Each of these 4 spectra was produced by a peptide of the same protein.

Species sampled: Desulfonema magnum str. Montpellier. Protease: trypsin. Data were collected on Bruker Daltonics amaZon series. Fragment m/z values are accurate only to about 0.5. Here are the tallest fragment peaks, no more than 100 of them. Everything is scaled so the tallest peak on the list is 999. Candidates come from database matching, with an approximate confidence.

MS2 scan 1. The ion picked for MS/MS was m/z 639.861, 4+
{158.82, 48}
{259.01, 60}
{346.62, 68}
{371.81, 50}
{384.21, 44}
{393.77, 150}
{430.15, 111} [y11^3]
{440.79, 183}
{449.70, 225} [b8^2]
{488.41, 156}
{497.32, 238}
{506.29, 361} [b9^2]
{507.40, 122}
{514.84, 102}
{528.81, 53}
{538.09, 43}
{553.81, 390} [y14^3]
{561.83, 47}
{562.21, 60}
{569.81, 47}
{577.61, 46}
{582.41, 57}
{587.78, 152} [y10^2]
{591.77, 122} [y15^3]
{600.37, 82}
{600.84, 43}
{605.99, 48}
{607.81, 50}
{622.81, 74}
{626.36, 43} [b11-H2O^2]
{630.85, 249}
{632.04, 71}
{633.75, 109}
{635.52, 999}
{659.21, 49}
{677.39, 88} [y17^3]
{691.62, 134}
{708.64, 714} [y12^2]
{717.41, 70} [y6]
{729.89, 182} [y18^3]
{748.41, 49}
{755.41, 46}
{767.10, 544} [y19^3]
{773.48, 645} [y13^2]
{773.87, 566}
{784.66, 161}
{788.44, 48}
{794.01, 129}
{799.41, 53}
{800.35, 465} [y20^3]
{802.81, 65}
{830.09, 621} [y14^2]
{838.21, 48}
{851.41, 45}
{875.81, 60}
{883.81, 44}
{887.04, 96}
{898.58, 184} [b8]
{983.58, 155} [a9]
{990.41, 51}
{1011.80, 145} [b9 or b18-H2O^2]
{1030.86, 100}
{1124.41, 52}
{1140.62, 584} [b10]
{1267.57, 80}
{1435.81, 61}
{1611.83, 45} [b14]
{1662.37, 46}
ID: GTVIREEILEEITQEVAEIKEK
P(correct): 99%

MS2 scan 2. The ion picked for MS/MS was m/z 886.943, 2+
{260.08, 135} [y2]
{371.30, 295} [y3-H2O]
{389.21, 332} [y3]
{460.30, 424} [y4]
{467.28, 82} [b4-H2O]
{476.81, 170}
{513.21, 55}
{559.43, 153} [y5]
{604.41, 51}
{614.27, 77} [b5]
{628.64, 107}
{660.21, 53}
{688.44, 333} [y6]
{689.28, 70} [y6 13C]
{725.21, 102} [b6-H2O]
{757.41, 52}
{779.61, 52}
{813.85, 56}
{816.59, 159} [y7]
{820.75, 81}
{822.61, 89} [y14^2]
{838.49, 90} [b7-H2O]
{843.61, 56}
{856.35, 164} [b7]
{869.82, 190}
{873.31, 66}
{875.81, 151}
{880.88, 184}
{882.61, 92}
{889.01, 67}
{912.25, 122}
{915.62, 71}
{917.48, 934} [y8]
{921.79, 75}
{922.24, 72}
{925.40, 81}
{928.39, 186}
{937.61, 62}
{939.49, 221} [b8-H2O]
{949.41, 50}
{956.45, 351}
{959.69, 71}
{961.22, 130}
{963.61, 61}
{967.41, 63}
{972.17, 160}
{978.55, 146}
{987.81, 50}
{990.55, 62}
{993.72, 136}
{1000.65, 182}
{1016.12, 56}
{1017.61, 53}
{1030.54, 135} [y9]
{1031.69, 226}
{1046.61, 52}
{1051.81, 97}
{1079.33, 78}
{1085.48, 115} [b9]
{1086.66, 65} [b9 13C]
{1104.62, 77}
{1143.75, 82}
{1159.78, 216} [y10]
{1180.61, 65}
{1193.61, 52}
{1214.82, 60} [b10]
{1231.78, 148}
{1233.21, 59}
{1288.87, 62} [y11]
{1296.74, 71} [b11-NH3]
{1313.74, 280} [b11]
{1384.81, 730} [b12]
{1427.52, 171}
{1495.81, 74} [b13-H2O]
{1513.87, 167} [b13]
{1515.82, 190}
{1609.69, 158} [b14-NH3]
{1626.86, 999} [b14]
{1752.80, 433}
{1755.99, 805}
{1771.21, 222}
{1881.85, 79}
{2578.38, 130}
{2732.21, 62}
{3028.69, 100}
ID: EEILEEITQEVAEIK
P(correct): 99%

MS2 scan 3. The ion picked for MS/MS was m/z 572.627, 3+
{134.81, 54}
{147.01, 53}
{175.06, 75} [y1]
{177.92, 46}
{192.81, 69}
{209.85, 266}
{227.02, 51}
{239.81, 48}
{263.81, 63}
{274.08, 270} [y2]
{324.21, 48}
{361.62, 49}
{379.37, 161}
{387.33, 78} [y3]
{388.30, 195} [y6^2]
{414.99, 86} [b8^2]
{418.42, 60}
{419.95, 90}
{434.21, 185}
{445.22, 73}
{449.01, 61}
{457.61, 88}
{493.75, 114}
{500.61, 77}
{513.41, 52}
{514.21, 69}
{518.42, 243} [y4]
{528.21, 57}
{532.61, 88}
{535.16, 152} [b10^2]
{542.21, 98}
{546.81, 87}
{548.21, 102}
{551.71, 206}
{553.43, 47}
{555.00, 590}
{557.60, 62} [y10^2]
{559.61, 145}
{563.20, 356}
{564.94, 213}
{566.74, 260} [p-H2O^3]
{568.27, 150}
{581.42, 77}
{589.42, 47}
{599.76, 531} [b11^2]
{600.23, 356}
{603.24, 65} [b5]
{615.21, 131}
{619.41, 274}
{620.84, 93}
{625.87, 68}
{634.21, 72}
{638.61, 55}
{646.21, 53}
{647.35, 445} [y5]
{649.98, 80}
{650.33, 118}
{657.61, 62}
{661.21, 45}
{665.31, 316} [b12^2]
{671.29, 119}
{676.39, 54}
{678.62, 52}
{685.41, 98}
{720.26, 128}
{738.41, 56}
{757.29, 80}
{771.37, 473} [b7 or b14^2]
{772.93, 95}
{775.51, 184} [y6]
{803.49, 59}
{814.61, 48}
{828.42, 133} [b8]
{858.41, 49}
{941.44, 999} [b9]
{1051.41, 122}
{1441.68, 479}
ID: FPPC[Carbamidomethyl]TPAGIQEMIVR
P(correct): 99%

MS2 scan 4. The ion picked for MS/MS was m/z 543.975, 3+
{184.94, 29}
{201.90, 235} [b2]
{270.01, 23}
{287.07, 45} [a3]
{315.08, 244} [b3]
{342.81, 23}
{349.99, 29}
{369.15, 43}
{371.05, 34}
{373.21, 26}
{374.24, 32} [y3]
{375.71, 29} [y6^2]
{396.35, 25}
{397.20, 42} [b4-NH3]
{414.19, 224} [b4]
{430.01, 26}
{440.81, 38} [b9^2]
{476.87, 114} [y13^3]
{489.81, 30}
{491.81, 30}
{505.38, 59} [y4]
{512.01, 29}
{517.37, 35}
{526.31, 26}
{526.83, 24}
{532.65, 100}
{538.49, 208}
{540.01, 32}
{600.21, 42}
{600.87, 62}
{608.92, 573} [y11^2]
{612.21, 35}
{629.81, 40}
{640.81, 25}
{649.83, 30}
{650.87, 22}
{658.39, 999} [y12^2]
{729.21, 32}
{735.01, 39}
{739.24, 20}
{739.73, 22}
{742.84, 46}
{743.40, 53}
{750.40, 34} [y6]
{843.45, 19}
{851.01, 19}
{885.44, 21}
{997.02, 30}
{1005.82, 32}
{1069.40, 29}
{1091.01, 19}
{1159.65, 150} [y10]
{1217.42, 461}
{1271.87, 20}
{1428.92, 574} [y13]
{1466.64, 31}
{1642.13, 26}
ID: SNIVGKPIANMMVQK
P(correct): 99%

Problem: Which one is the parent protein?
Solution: Bifunctional protein FolD (folD, A0A975GM66).

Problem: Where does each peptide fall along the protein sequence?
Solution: GTVIREEILEEITQEVAEIKEK (8-29), EEILEEITQEVAEIK (13-27), FPPCTPAGIQEMIVR (140-154), SNIVGKPIANMMVQK (170-184).

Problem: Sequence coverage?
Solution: 17% of the sequence (52 out of 301 residues).